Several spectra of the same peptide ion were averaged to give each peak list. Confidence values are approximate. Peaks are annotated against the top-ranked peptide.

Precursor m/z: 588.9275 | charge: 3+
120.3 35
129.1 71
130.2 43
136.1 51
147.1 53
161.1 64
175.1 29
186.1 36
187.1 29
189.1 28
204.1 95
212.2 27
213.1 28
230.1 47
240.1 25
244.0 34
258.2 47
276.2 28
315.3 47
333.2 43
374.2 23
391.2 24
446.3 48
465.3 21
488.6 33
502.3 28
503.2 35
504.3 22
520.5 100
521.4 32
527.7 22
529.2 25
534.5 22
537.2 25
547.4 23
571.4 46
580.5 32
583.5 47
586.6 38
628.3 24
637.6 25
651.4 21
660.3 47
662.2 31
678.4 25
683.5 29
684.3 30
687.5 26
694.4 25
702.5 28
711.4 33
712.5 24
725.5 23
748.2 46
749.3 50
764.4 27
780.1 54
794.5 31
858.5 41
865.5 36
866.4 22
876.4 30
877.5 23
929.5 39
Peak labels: 120.3 = F immonium | 129.1 = y1-H2O | 147.1 = y1 | 161.1 = a2 | 186.1 = y2-H2O | 189.1 = b2 | 204.1 = y2 | 333.2 = y3 | 446.3 = y4 | 465.3 = y8²⁺ | 527.7 = b9²⁺ | 529.2 = y9²⁺ | 583.5 = y5 | 586.6 = y10²⁺ | 651.4 = b11-H2O²⁺ or y11-H2O²⁺ | 660.3 = y11²⁺ or b11²⁺ | 694.4 = y6-NH3 | 711.4 = y6 | 858.5 = y7 | 929.5 = y8
Match: GMQEFDQAM(+15.99)QHLEGK (0.99)
Modifications: oxidation on M9
Elemental formula: C73H113N21O26S2
Monoisotopic mass: 1763.7607 Da
Intensity explained: 36%

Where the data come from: The sample material stems from Zea mays. How were the ions fragmented? By HCD. The fragment scans are low resolution (about ±0.5 m/z).